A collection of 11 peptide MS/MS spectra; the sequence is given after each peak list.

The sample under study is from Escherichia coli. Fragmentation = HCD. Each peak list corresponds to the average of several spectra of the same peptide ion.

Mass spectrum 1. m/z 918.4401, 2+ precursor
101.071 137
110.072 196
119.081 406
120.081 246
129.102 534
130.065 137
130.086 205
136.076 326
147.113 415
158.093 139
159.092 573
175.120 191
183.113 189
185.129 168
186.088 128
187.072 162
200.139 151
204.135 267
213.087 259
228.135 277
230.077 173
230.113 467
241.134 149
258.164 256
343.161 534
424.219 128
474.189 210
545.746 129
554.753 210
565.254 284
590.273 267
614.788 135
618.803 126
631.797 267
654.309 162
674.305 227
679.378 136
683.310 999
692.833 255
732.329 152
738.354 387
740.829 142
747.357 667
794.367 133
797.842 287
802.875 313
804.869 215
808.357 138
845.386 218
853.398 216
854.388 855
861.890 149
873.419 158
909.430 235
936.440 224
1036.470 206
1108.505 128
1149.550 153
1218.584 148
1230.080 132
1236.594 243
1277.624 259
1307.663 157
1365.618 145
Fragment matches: 147.11: y1 +K, 204.14: y2 +G, 424.22: y4 +GY, 679.38: y7 +VGV, 861.89: y16(2+), 228.14: b2 +IN, 129.10: y1-18, 130.09: y1-17, 200.14: a2, 909.43: precursor-18(2+), 136.08: imm(Y), 159.09: imm(W)
Call: INDWASIYGVVGVGYGK plus a potassium ion in place of a proton (+37.956 Da), site not determined
Estimated probability: 0.90
Protein: Outer membrane protein X (ompX, P0A917)
Protein's organism: Escherichia coli

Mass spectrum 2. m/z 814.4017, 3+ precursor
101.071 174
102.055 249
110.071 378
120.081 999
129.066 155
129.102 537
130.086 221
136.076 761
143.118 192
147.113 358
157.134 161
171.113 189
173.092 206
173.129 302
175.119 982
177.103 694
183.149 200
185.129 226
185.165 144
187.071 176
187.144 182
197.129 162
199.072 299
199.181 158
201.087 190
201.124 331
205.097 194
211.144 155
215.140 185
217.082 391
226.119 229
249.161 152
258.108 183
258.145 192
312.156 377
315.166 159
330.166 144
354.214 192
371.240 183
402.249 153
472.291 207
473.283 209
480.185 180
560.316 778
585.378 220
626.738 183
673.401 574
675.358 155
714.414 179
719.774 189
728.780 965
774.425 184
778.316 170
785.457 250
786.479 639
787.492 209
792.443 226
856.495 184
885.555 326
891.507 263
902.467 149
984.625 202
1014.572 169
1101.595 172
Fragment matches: 175.12: y1 +R, 371.24: y3 +PV, 472.29: y4 +T, 585.38: y5 +I, 714.41: y6 +E, 785.46: y7 +A, 856.50: y8 +A, 1014.57: y10 +GT, 1101.60: y11 +S, 217.08: b2 +ES, 330.17: b3 +L, 354.21: y3-17, 199.07: b2-18, 312.16: b3-18, 102.06: a1, 120.08: imm(F), 136.08: imm(Y)
Call: ESLY(+42.01)LADEVFMSGTAAEITPVR
Estimated probability: 0.99
Theoretical neutral mass: 2440.1832 Da
Protein: Branched-chain-amino-acid aminotransferase (ilvE, P0AB80)
Protein's organism: Escherichia coli

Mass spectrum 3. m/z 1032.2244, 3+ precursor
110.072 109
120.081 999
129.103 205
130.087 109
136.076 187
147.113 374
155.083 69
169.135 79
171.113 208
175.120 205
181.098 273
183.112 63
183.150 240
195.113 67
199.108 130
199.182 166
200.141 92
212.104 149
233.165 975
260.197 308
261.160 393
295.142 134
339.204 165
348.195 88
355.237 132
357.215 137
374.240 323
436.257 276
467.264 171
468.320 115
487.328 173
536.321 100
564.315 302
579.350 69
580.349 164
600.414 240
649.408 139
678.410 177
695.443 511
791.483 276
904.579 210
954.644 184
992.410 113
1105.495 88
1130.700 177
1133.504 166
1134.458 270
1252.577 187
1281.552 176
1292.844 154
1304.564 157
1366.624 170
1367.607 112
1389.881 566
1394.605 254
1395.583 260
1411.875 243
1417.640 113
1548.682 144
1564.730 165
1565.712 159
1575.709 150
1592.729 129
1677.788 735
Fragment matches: 147.11: y1 +K, 260.20: y2 +L, 374.24: y3 +N, 487.33: y4 +L, 600.41: y5 +L, 954.64: y9, 1292.84: y12 +PLQ, 1389.88: y13 +P, 695.44: y13(2+), 261.16: b2 +IF, 348.20: b3 +S, 1133.50: b11, 1394.61: b13 +FN, 1592.73: b15 +PT, 129.10: y1-18, 130.09: y1-17, 357.22: y3-17, 1575.71: b15-17, 233.17: a2, 1105.50: a11, 1366.62: a13, 1564.73: a15, 171.11: int PT-28, 181.10: int PT-18, 195.11: int PP, 199.11: int PT, 212.10: int NP, 339.20: int PLQ, 355.24: int GALI, 436.26: int PPLQ, 467.26: int PLQGA, 564.32: int PPLQGA, 580.35: int PLQGAL, 120.08: imm(F), 136.08: imm(Y), 1367.61: a13 13C, 1565.71: a15 13C
Call: IFSGSYAENAAFNPTLPPLQGALILLNLK with a sodium ion in place of a proton (+21.982 Da); the site is not settled
Estimated probability: 0.90
Protein: Cytidine deaminase (cdd, P0ABF6)
Protein's organism: Escherichia coli

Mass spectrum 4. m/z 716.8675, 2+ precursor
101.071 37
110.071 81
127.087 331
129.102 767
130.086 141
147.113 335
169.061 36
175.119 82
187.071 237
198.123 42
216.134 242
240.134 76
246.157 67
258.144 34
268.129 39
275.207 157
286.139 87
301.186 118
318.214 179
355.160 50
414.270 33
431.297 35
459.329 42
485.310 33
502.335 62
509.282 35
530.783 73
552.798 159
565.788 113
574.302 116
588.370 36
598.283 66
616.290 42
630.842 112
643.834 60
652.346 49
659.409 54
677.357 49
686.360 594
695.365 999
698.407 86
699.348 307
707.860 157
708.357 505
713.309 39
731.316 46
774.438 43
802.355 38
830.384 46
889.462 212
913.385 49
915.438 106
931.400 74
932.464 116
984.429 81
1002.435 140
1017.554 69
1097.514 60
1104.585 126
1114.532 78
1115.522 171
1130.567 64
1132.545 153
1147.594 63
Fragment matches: 147.11: y1 +K, 318.21: y2 +K(+43.01), 431.30: y3 +L, 502.34: y4 +A, 932.46: y8, 530.78: y9(2+) +K, 1147.59: y10 +S, 574.30: y10(2+), 652.35: y12(2+) +GV, 187.07: b2 +EG, 286.14: b3 +V, 616.29: b6 +SKD, 731.32: b7 +D, 802.36: b8 +A, 931.40: b9 +E, 1002.44: b10 +A, 1115.52: b11 +L, 129.10: y1-18, 130.09: y1-17, 301.19: y2-17, 414.27: y3-17, 485.31: y4-17, 915.44: y8-17, 1130.57: y10-17, 565.79: y10-17(2+), 169.06: b2-18, 268.13: b3-18, 355.16: b4-18, 598.28: b6-18, 713.31: b7-18, 913.39: b9-18, 984.43: b10-18, 1097.51: b11-18, 258.14: a3, 707.86: precursor-18(2+), 708.36: precursor-17(2+), 198.12: int SK-18, 216.13: int SK
Call: EGVSKDDAEALK(+43.01)K
Estimated probability: 0.99
Theoretical neutral mass: 1431.7205 Da
Protein: Large ribosomal subunit protein bL12 (rplL, P0A7K2)
Protein's organism: Escherichia coli

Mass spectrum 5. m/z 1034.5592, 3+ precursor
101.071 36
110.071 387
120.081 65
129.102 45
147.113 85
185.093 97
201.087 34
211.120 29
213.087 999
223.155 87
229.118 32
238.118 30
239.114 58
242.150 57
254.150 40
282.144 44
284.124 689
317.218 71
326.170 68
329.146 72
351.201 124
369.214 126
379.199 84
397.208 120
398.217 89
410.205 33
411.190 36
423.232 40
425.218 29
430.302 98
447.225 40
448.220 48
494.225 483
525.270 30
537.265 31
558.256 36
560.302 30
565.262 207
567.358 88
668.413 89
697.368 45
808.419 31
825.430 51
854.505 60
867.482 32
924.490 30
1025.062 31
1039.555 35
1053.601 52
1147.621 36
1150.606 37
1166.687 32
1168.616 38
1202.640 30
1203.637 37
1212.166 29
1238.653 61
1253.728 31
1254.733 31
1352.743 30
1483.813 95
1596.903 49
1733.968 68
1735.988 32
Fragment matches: 147.11: y1 +K, 317.22: y3 +AV, 430.30: y4 +I, 567.36: y5 +H, 668.41: y6 +T, 854.51: y8 +SV, 1053.60: y10 +AQ, 1166.69: y11 +L, 1253.73: y12 +S, 1483.81: y14 +TE, 1596.90: y15 +L, 1733.97: y16 +H, 867.48: y16(2+), 1025.06: b19(2+), 129.10: y1-18, 1202.64: y22-17(2+), 101.07: a1, 254.15: int GVP, 284.12: int PDA, 329.15: int QAE, 397.21: int PDAI, 398.22: int FLH, 423.23: int THIA, 425.22: int SVTH, 447.23: int AEVF, 525.27: int PDAIQ, 110.07: imm(H), 120.08: imm(F), 1254.73: y12 13C
Call: QGVPDAIQAEVFLHLTESLAQSVTHIAVK
Estimated probability: 0.90
Theoretical neutral mass: 3100.6557 Da

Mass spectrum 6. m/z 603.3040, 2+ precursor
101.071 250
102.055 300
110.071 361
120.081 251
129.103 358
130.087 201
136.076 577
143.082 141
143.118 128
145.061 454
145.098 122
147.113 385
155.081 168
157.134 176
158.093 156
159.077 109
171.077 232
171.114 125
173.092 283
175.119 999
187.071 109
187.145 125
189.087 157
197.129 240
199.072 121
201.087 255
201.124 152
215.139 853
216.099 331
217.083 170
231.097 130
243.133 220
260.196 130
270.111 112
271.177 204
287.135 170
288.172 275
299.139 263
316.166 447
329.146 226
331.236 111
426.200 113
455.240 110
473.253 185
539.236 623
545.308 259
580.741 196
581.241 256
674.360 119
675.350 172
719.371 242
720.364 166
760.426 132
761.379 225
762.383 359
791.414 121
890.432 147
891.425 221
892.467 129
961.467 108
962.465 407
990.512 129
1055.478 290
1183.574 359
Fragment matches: 147.11: y1 +K, 260.20: y2 +I, 331.24: y3 +A, 760.43: y7, 990.51: y9 +TE, 145.06: b2 +SG, 216.10: b3 +A, 129.10: y1-18, 130.09: y1-17, 299.14: b4-18, 102.06: imm(E)
Call: SGATESDNLAIK
Estimated probability: 0.90
Theoretical neutral mass: 1204.5935 Da
Protein: Cysteine desulfurase IscS (iscS, P0A6B7)
Protein's organism: Escherichia coli

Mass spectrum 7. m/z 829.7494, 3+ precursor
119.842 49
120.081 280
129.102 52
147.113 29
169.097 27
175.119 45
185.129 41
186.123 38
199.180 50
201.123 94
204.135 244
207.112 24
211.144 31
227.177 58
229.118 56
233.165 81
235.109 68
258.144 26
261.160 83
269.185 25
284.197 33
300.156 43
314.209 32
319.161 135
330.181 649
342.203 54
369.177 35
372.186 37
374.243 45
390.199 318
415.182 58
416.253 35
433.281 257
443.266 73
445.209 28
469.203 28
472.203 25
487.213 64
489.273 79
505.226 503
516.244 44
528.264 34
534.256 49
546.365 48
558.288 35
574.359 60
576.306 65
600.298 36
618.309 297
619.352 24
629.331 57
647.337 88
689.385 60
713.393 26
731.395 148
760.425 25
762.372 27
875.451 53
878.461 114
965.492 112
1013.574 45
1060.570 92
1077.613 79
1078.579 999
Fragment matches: 147.11: y1 +K, 204.14: y2 +G, 319.16: y3 +D, 390.20: y4 +A, 505.23: y5 +D, 618.31: y6 +I, 731.40: y7 +L, 878.46: y8 +F, 965.49: y9 +S, 1078.58: y10 +I, 235.11: b2 +SF, 129.10: y1-18, 186.12: y2-18, 372.19: y4-18, 487.21: y5-18, 600.30: y6-18, 1060.57: y10-18, 207.11: a2, 199.18: int LI-28, 201.12: int IS, 227.18: int LI, 229.12: int ID, 233.17: int FL-28, 261.16: int FL, 300.16: int IDA, 342.20: int LID, 374.24: int FLI, 415.18: int IDAD, 489.27: int FLID, 120.08: imm(F)
Call: SFM(+15.99)GKTYDGIHRISFLIDADGK
Estimated probability: 0.98
Theoretical neutral mass: 2486.2264 Da
Protein: Peroxiredoxin Bcp (bcp, P0AE52)
Protein's organism: Escherichia coli

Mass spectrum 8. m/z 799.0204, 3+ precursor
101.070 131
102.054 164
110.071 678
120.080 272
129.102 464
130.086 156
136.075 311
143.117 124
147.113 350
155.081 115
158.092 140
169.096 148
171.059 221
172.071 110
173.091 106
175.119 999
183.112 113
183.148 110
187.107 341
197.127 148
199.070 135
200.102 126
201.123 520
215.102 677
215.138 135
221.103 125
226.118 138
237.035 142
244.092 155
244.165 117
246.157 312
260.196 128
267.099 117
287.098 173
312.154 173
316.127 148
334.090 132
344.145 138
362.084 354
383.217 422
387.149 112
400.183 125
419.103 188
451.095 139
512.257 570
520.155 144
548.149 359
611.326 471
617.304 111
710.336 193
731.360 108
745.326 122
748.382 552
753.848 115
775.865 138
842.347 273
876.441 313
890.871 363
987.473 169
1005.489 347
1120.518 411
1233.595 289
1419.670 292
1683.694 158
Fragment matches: 175.12: y1 +R, 246.16: y2 +A, 383.22: y3 +H, 512.26: y4 +E, 611.33: y5 +V, 748.38: y6 +H, 876.44: y7 +Q, 1005.49: y8 +E, 1120.52: y9 +D, 1233.60: y10 +L, 617.30: y10(2+), 1419.67: y12 +GE, 710.34: y12(2+), 215.10: b2 +VD, 158.09: y1-17, 731.36: y6-17, 987.47: y8-18, 187.11: a2, 172.07: int GN, 287.10: int DGN, 344.15: int DLD, 400.18: int LDGN, 101.07: imm(Q), 102.05: imm(E), 110.07: imm(H)
Call: VDLDGNPC(+162.05)GELDEQHVEHAR
Estimated probability: 0.99
Theoretical neutral mass: 2394.0394 Da
Protein: RNA chaperone ProQ (proQ, P45577)
Protein's organism: Escherichia coli

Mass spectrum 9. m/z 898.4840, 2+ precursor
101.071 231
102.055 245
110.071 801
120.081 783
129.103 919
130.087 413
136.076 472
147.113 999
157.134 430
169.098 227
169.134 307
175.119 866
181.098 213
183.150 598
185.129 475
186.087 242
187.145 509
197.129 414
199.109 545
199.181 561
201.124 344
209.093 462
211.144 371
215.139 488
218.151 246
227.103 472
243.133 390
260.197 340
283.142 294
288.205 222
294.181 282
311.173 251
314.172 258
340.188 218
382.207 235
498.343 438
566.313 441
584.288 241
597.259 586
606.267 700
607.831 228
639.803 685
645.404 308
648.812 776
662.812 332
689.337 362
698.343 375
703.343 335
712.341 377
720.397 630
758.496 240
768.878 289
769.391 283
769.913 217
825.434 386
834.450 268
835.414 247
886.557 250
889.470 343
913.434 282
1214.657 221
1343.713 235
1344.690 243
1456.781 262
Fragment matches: 1214.66: y10, 607.83: y10(2+), 1456.78: y12 +IE, 227.10: b2 +EP, 340.19: b3 +I, 209.09: b2-18, 102.06: a1, 199.11: a2, 136.08: imm(Y)
Call: EPIIEYLNSNIVLLK and a potassium ion in place of a proton (+37.956 Da), position not fixed by the fragments
Estimated probability: 0.90
Protein: Aconitate hydratase B (acnB, P36683)
Protein's organism: Escherichia coli

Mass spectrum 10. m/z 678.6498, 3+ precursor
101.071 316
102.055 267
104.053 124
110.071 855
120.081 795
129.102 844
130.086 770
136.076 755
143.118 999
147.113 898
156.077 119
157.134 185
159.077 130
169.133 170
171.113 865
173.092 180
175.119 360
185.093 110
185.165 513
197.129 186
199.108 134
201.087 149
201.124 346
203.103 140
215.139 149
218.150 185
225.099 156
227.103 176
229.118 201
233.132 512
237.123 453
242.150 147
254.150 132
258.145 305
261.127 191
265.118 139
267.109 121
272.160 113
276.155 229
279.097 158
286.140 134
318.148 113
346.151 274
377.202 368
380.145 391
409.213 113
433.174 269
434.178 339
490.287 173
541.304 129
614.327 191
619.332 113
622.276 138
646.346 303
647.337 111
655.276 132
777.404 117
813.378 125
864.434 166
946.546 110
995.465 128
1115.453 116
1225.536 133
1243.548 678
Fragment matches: 147.11: y1 +K, 276.16: y2 +E, 377.20: y3 +T, 490.29: y4 +L, 619.33: y5 +E, 777.40: y7 +SA, 864.43: y8 +S, 995.47: y9 +M, 1243.55: y11 +PE(+21.98), 622.28: y11(2+), 171.11: b2 +VA, 272.16: b3 +T, 129.10: y1-18, 130.09: y1-17, 258.15: y2-18, 1225.54: y11-18, 254.15: b3-18, 143.12: a2, 380.15: int TYD, 101.07: imm(Q), 102.06: imm(E), 104.05: imm(M), 136.08: imm(Y)
Call: VATYDLQPEMSSAELTEK and a sodium ion in place of a proton (+21.982 Da), position not fixed by the fragments
Estimated probability: 0.99
Protein: 2,3-bisphosphoglycerate-independent phosphoglycerate mutase (gpmI, P37689)
Protein's organism: Escherichia coli

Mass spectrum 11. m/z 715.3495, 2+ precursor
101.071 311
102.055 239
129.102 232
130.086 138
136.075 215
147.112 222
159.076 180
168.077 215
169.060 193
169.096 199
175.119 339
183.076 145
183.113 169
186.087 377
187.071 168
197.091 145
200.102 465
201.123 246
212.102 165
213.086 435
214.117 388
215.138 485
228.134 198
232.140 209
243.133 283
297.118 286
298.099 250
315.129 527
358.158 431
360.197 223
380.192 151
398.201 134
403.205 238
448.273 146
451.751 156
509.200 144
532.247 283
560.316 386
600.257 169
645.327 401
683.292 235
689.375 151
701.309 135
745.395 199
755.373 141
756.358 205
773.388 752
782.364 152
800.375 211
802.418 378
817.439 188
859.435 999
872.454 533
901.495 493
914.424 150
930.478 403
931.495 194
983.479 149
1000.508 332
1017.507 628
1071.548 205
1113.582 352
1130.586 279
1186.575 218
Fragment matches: 175.12: y1 +R, 403.21: y3 +NN, 532.25: y4 +E, 645.33: y5 +L, 773.39: y6 +Q, 872.45: y7 +V, 243.13: b2 +LE, 358.16: b3 +D, 755.37: y6-18, 756.36: y6-17, 983.48: y8-18, 215.14: a2, 101.07: imm(Q), 102.06: imm(E)
Call: LEDAQ(+0.98)VQLENNR
Estimated probability: 0.99
Theoretical neutral mass: 1428.6845 Da
Protein: Endoribonuclease YicC (yicC, P23839)
Protein's organism: Escherichia coli